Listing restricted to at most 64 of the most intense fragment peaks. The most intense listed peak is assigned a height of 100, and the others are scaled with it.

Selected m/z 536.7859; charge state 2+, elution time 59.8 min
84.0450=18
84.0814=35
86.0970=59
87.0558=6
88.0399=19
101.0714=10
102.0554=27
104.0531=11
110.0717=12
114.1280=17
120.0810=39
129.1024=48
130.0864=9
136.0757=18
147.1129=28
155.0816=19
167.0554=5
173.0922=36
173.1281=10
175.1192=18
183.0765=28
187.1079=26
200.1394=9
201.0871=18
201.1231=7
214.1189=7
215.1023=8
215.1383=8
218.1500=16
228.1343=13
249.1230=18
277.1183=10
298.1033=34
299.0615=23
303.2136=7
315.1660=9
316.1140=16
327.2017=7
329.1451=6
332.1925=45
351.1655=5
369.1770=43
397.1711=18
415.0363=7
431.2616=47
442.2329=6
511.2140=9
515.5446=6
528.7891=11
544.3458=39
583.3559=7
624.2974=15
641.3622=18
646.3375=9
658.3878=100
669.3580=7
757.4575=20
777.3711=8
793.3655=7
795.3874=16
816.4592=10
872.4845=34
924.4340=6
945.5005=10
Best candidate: Q[+0.9840]ADVNLVNAK (confidence 0.99)
Share of listed intensity explained: 68%
Source protein: D-3-phosphoglycerate dehydrogenase (PHGDH, O43175)
Location: 385-394
Species: Homo sapiens
Precursor neutral mass: 1071.557 Da
Order not shown by the fragments: Q1-A2
Fragment ions: 84.0814 -> Imm-K-NH3 | 86.0970 -> Imm-L/I | 87.0558 -> Imm-N | 88.0399 -> Imm-D | 102.0554 -> a1 | 129.1024 -> y1-H2O | 130.0864 -> y1-NH3 | 147.1129 -> y1 | 173.0922 -> a2 | 183.0765 -> b2-H2O | 187.1079 -> int. DV-CO | 200.1394 -> y2-H2O | 201.0871 -> b2 | 201.1231 -> y2-NH3 | 214.1189 -> int. VN | 215.1023 -> int. DV | 218.1500 -> y2 | 228.1343 -> int. NL | 298.1033 -> b3-H2O | 315.1660 -> y3-NH3 | 316.1140 -> b3 | 327.2017 -> int. VNL | 329.1451 -> int. DVN | 332.1925 -> y3 | 397.1711 -> b4-H2O | 431.2616 -> y4 | 442.2329 -> int. DVNL | 511.2140 -> b5-H2O | 544.3458 -> y5 | 624.2974 -> b6-H2O | 641.3622 -> y6-NH3 | 658.3878 -> y6 | 757.4575 -> y7 | 872.4845 -> y8

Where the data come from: Taxon: Homo sapiens. Experimental condition: material: glioblastoma cell line cells. MS/MS fragmentation: HCD.